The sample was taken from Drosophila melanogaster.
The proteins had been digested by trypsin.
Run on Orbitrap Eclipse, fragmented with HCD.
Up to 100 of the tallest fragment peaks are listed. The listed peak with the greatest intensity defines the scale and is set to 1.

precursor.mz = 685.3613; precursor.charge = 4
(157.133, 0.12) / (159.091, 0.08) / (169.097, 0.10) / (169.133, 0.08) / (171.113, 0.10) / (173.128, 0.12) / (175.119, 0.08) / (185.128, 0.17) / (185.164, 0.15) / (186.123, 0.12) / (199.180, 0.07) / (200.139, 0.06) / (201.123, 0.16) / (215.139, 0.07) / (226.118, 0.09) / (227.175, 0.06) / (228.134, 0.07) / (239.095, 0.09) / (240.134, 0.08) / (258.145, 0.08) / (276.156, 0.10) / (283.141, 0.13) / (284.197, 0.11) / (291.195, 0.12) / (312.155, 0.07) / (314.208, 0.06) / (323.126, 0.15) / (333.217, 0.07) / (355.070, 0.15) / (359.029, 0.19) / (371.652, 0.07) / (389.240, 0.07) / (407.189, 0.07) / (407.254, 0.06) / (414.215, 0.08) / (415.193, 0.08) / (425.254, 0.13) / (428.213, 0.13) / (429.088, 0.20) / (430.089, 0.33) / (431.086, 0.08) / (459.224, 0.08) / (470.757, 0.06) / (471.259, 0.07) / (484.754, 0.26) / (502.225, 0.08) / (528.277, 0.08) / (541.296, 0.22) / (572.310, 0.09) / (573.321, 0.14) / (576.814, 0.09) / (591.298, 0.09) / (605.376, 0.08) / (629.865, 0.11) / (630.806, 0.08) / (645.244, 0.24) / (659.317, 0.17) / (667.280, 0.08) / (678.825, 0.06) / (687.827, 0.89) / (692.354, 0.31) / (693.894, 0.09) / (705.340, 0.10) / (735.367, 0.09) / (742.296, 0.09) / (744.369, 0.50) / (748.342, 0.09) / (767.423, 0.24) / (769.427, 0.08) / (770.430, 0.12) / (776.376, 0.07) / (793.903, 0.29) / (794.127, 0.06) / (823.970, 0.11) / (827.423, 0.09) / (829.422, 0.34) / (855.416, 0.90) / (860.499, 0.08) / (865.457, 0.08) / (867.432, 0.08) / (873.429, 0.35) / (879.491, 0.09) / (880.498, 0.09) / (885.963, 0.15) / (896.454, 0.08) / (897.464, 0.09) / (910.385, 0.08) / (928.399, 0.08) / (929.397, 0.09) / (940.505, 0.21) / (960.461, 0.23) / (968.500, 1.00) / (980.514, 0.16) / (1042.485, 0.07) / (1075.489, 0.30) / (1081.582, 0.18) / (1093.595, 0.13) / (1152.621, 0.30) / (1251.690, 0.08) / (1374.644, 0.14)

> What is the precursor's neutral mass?
It is 2737.416 Da, since (m/z − 1.00728) × 4 gives that value.

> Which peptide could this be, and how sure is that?
MRYVAAYLLAVLGGK(cam)DSPANSDLEK, 0.90

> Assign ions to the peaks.
968.500 is b8, 855.416 is b7, 687.827 is y13^2, 744.369 is y14^2, 873.429 is y8, 829.422 is y16^2, 692.354 is b6, 1152.621 is b10, 1075.489 is y10, 793.903 is y15^2, 484.754 is b8^2, 960.461 is y9, 541.296 is b9^2, 940.505 is a8, 1081.582 is b9, 185.128 is LA internal, 659.317 is y12^2, 885.963 is y17^2, 1374.644 is y13, 428.213 is b7^2, 283.141 is PAN internal, 157.133 is LA-28 internal, 284.197 is LAV internal, 169.097 is PA internal, 705.340 is y6, 276.156 is y2, 171.113 is VA internal, 827.423 is a7, 735.367 is y14-18^2, 576.814 is b10^2, 591.298 is y5, 1251.690 is b11, 258.145 is y2-18, 415.193 is GGK(cam)D internal, 630.806 is y11^2, 228.134 is LGG internal, 389.240 is y3, 776.376 is y7, 199.180 is LL-28 internal, 227.175 is LL internal, 678.825 is y13-18^2

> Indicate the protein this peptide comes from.
Large ribosomal subunit protein P2 (RpLP2, P05389), residues 1 to 25; it is shared, with other genes numbering 1.

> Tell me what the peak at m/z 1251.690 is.
m/z 1251.690 corresponds to b11, i.e. the first 11 residues (MRYVAAYLLAV), charge 1+.

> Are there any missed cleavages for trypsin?
Uncut after R2; total 1.

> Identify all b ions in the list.
b6, b7, b8, b9, b10 and b11.